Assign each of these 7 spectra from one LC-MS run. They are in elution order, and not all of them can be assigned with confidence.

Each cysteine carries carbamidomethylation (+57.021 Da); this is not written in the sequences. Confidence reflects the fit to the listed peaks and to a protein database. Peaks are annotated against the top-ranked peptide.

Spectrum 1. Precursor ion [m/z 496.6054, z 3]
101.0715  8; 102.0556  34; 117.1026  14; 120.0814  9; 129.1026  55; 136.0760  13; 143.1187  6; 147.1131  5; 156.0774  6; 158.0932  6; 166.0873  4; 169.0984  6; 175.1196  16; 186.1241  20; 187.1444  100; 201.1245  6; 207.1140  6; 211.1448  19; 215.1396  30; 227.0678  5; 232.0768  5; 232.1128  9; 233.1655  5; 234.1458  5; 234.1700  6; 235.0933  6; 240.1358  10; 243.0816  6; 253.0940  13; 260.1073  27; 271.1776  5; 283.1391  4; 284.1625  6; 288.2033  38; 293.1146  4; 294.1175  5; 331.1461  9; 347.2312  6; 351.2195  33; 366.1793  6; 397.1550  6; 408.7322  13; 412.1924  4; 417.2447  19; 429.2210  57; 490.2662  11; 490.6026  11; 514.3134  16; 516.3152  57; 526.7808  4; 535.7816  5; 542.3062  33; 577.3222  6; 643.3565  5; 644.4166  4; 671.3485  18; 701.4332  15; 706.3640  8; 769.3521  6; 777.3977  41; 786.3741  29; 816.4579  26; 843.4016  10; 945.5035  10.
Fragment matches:
  102.0556 imm(E)
  158.0932 b3(2+)
  175.1196 y1
  186.1241 internal GK
  271.1776 y2-NH3
  288.2033 y2
  351.2195 y6(2+)
  408.7322 y7(2+)
  412.1924 b4-NH3
  417.2447 y3
  429.2210 b4
  490.2662 precursor-H2O(3+)
  490.6026 precursor-NH3(3+)
  514.3134 a5
  516.3152 y4
  526.7808 b10-H2O(2+)
  535.7816 b10(2+)
  542.3062 b5
  643.3565 a6
  644.4166 y5
  671.3485 b6
  701.4332 y6
  769.3521 b7-NH3
  786.3741 b7
  816.4579 y7
  843.4016 b8
  945.5035 y8
Candidate peptides:
#1 RASNIEDGKVELR with an M+1 precursor (99%)
Matched intensity: 51% | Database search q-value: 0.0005

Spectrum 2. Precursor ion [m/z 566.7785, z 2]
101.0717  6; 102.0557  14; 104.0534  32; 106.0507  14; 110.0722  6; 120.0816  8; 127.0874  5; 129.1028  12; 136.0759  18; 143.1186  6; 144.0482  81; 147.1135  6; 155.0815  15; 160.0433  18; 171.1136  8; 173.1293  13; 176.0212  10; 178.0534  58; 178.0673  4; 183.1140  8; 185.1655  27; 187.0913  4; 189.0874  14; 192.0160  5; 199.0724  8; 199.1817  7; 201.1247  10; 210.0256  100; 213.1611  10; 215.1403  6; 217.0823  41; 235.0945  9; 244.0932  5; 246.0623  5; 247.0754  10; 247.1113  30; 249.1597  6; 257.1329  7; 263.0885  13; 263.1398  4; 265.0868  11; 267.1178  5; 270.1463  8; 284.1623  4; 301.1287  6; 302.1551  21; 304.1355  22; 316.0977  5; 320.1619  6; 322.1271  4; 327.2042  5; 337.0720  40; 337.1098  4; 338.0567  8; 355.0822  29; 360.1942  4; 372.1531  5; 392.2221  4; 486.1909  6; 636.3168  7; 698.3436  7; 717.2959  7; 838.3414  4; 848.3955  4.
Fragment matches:
  101.0717 imm(Q)
  102.0557 imm(E)
  106.0507 y1
  185.1655 a2
  213.1611 b2
  217.0823 y2-H2O
  235.0945 y2
  322.1271 y3
  327.2042 b3
Candidate peptides:
#1 VINEQNISES (80%)

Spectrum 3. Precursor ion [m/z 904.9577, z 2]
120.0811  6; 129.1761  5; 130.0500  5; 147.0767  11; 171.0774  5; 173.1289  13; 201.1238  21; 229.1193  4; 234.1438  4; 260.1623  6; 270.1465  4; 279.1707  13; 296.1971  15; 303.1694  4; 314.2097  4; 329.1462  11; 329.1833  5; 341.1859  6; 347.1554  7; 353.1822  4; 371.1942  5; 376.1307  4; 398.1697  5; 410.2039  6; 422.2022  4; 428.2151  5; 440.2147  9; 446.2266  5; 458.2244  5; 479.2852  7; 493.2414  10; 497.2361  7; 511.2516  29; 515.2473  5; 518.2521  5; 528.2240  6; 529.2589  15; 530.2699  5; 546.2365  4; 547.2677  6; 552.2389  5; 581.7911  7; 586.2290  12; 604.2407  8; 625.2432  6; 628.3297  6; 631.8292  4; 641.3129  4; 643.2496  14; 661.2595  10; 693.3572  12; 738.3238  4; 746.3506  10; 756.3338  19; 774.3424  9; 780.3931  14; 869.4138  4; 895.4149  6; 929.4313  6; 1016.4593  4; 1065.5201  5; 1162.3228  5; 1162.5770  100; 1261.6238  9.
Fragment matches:
  120.0811 imm(F)
  173.1289 a2
  201.1238 b2
  229.1193 internal LD
  234.1438 y2
  260.1623 a3
  270.1465 b3-H2O
  347.1554 internal STSA
  371.1942 b4-H2O
  458.2244 b5-H2O
  529.2589 b6-H2O
  547.2677 b6
  581.7911 y11(2+)
  628.3297 b7-H2O
  693.3572 y6
  780.3931 y7
  895.4149 y8
  1065.5201 y10
  1162.5770 y11
  1261.6238 y12
Candidate peptides:
#1 SISTSAVPGLDSPSFQSK with an M+1 precursor (90%)
Matched intensity: 44% | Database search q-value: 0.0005 | From protein: Remorin C-terminal domain-containing protein (AXG93_4332s1040, A0A176W2E2) | Organism: Marchantia polymorpha

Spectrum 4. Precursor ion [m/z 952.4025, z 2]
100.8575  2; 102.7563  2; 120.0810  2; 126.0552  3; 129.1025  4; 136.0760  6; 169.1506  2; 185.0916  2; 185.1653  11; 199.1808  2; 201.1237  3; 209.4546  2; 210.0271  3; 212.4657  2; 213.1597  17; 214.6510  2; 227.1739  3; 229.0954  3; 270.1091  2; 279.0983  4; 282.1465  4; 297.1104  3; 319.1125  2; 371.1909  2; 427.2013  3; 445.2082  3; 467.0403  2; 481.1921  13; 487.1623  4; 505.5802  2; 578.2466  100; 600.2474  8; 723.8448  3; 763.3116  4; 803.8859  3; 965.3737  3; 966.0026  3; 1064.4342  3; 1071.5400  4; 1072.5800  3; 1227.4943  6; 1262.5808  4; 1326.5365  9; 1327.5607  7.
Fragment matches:
  136.0760 imm(Y)
  185.0916 internal PS
  279.0983 y2-H2O
  282.1465 internal PPS
  297.1104 y2
  445.2082 internal PPSY
  481.1921 y4
  487.1623 b4
  578.2466 y5
  600.2474 b5
  763.3116 b6
  965.3737 b8
  1064.4342 b9-CH4SO
  1227.4943 b10
  1262.5808 b11-CH4SO
Candidate peptides:
#1 M[Oxidation]DSHIYSDYVVPPSYD (98%)
Matched intensity: 61% | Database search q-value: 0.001 | From protein: Biotin carboxylase (AXG93_669s1170, A0A176W9Z8) | Organism: Marchantia polymorpha

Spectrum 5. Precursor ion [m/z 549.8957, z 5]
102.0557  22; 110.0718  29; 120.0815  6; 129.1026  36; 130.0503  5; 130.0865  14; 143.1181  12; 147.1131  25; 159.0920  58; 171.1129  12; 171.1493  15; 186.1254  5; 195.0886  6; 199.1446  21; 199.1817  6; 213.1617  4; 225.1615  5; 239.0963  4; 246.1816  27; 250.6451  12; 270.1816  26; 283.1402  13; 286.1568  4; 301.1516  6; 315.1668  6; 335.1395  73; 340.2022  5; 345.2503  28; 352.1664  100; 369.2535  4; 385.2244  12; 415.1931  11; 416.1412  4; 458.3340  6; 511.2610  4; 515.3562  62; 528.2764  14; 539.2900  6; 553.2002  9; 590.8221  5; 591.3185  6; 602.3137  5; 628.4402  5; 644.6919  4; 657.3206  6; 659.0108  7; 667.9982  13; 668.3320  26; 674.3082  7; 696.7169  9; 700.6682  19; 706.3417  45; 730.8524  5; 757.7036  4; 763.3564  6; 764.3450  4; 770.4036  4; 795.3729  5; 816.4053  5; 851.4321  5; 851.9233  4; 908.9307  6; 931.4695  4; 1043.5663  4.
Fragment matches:
  102.0557 imm(E)
  110.0718 imm(H)
  129.1026 y1-H2O
  130.0865 y1-NH3
  147.1131 y1
  246.1816 y2
  270.1816 internal GIV
  283.1402 b3-H2O
  301.1516 b3
  345.2503 y3
  415.1931 b4
  416.1412 internal GEND
  458.3340 y4
  515.3562 y5
  528.2764 b5
  539.2900 b10(2+)
  590.8221 y11(2+)
  591.3185 y11(2+)+i
  602.3137 y16(3+)
  628.4402 y6
  657.3206 b6
  659.0108 y18(3+)
  667.9982 b18(3+)
  668.3320 b18(3+)+i
  696.7169 y19(3+)
  706.3417 b19(3+)
  770.4036 b7
  851.4321 b15(2+)
  931.4695 y17(2+)
  1043.5663 y10
Candidate peptides:
#1 DGKNIELLGHYNPLHGENDLGIVVK with an M+1 precursor (98%)
Matched intensity: 51% | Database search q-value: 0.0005 | From protein: 30S ribosomal protein S16, chloroplastic (AXG93_1175s1120, A0A176VP72) | Organism: Marchantia polymorpha

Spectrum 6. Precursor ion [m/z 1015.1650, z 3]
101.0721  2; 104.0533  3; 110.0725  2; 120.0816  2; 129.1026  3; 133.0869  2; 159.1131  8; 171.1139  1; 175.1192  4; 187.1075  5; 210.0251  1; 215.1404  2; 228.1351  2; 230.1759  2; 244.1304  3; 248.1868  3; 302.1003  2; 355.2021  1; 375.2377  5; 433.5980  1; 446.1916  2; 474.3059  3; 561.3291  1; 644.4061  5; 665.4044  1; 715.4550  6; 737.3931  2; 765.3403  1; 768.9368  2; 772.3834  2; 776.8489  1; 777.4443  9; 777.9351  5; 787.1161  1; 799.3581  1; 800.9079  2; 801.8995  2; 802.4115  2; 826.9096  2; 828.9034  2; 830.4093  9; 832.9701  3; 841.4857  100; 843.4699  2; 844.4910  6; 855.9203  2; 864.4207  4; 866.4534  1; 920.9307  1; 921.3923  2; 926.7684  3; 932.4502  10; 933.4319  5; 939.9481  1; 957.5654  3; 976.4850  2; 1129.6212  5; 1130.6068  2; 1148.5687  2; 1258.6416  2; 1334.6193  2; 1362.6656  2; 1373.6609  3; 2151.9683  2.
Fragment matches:
  101.0721 imm(Q)
  104.0533 imm(M)
  110.0725 imm(H)
  159.1131 a2
  175.1192 y1
  187.1075 b2
  302.1003 internal DEG
  375.2377 y3
  474.3059 y4
  644.4061 y6
  715.4550 y7
  776.8489 b16-NH3(2+)
  844.4910 y8
  957.5654 y9
  976.4850 b10-H2O
  1129.6212 y11
  1258.6416 y12
  1362.6656 y27(2+)
Candidate peptides:
#1 SVMGGTVQPHSAMAQSVDEGDLEAGLVSIR with an M+2 precursor (90%)
Matched intensity: 23% | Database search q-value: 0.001 | From protein: Protein kinase domain-containing protein (AXG93_209s1260, A0A176VHC8) | Organism: Marchantia polymorpha

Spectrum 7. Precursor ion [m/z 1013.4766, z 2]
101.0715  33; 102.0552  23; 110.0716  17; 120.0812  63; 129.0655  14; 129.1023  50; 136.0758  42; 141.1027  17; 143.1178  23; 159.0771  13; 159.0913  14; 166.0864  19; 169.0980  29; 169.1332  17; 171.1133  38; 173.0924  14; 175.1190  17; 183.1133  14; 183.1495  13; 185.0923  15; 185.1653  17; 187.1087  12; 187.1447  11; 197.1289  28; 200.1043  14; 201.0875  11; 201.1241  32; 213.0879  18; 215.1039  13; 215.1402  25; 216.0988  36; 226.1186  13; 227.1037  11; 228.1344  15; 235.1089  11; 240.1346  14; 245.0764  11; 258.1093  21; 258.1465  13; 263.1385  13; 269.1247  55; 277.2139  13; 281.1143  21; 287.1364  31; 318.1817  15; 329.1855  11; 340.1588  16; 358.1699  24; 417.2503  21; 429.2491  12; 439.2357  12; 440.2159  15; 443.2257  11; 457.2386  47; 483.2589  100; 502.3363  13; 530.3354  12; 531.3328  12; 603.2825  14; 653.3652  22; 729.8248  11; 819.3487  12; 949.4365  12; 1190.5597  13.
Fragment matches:
  101.0715 imm(Q)
  102.0552 imm(E)
  120.0812 imm(F)
  143.1178 a2
  166.0864 y1
  171.1133 b2
  240.1346 b3-H2O
  258.1465 b3
  269.1247 internal SQA-H2O
  281.1143 y2
  287.1364 internal SQA
  429.2491 a5
  439.2357 b5-H2O
  440.2159 b5-NH3
  457.2386 b5
  653.3652 b7
Candidate peptides:
#1 AVSQAPVSFTGDDLQEVDF with an M+1 precursor (80%)

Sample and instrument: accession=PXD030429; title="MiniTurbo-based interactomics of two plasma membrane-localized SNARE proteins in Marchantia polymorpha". The origin of the sample is Marchantia polymorpha. Proteins were cut into peptides with trypsin. Instrument: Q Exactive, HCD.